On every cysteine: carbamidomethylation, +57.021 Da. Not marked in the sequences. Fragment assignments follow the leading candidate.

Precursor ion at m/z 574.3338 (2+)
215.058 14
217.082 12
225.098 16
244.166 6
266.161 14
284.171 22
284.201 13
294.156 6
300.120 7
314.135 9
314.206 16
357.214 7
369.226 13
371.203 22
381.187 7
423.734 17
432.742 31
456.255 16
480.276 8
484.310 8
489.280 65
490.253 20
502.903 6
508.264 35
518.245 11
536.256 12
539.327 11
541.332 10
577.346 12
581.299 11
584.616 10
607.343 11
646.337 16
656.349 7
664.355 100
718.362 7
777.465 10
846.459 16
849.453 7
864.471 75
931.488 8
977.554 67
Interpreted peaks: 284.171: y(2) +HK; 371.203: y(3) +S; 508.264: y(4) +H; 607.343: y(5) +V; 664.355: y(6) +G; 864.471: y(7) +K[Lactyl]; 432.742: y(7)^2; 977.554: y(8) +L; 489.280: y(8)^2; 284.201: b(3) +AVL; 484.310: b(4) +K[Lactyl]; 541.332: b(5) +G; 777.465: b(7) +VH; 266.161: y(2)-18; 490.253: y(4)-18; 646.337: y(6)-18; 846.459: y(7)-18; 423.734: y(7)-18^2; 480.276: y(8)-18^2; 225.098: internal HS; 294.156: internal GVH; 314.206: internal LK[Lactyl]; 357.214: internal K[Lactyl]GV; 381.187: internal GVHS
Ranking:
  AVLK[Lactyl]GVHSHK	leaning
Measured neutral mass: 1146.653 Da

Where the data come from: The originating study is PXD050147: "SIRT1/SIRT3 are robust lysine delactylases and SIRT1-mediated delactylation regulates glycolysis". Source organism: Homo sapiens. Recorded for this sample: strain: HepG2; material: cells; health: hepatoblastoma; genotype: SIRT1 knockout; extract: lysine lactylation peptide enrichment (pan anti-Kla). Digestion enzyme: trypsin. Precursors were fragmented using HCD; instrument: Q Exactive HF.